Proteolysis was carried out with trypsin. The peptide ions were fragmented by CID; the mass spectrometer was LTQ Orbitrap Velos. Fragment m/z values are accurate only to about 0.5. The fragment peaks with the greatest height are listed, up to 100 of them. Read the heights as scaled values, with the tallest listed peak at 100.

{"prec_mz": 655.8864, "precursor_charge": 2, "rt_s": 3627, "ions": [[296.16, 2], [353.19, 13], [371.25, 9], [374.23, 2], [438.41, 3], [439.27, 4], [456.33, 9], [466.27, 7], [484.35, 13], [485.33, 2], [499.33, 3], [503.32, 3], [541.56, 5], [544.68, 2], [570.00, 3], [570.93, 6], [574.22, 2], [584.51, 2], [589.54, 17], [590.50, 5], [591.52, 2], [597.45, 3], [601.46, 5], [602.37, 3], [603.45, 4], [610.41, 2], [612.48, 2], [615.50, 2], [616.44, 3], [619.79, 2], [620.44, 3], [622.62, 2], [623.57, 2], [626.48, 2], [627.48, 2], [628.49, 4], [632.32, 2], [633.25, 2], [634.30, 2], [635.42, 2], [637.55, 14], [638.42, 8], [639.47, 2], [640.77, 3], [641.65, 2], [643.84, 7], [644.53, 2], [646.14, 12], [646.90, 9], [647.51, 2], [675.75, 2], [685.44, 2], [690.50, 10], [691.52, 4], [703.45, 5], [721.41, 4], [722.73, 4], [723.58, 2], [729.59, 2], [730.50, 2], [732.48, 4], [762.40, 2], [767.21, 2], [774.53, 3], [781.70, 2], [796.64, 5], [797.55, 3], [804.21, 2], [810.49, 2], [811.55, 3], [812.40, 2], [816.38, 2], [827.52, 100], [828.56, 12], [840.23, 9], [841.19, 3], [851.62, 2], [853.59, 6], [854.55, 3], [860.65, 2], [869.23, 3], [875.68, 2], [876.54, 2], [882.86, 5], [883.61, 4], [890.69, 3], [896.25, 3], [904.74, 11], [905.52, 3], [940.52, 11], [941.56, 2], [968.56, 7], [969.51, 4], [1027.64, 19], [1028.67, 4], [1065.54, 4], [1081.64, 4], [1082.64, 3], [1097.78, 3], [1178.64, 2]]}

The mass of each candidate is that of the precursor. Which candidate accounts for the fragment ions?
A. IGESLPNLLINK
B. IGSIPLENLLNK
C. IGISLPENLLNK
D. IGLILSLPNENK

Answer: C, IGISLPENLLNK. For the b and y ions, the match counts are 4 for A, 6 for B, 9 for C and 4 for D.

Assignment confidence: high
Marked peaks:
mz,ion
827.52,y7
1027.64,y9
484.35,b5
353.19,b4-H2O
828.56,y7 iso1
940.52,y8
371.25,b4
456.33,a5
466.27,b5-H2O
601.46,y5
1028.67,y9 iso1
810.49,y7-NH3
730.50,y6
485.33,b5 iso1
374.23,y3
941.56,y8 iso1